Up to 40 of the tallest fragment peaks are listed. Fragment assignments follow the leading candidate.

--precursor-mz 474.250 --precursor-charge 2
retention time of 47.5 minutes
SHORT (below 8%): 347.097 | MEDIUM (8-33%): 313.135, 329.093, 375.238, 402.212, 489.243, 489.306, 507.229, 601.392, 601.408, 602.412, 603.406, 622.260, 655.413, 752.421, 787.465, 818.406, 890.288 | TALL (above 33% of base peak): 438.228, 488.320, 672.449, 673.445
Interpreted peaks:
375.238 → y3 +SIR
488.320 → y4 +I
601.408 → y5 +L
672.449 → y6 +A
787.465 → y7 +D
347.097 → b3 +C[Carbamidomethyl]DA
655.413 → y6-NH3
329.093 → b3-H2O
Rank 1: C[Carbamidomethyl]DALISIR
Est. probability: 99%
Lower-ranked matches: n/a
PTMs: carbamidomethylation on C1
Monoisotopic mass: 946.4906 Da
Bonds covered: 5 of 7
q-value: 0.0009
Species: Flavobacterium johnsoniae

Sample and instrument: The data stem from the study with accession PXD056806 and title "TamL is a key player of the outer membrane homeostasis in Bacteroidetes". Sample from Flavobacterium johnsoniae. Conditions of this sample: medium: CYE medium. Protein cleavage by trypsin. These spectra were measured on timsTOF Pro.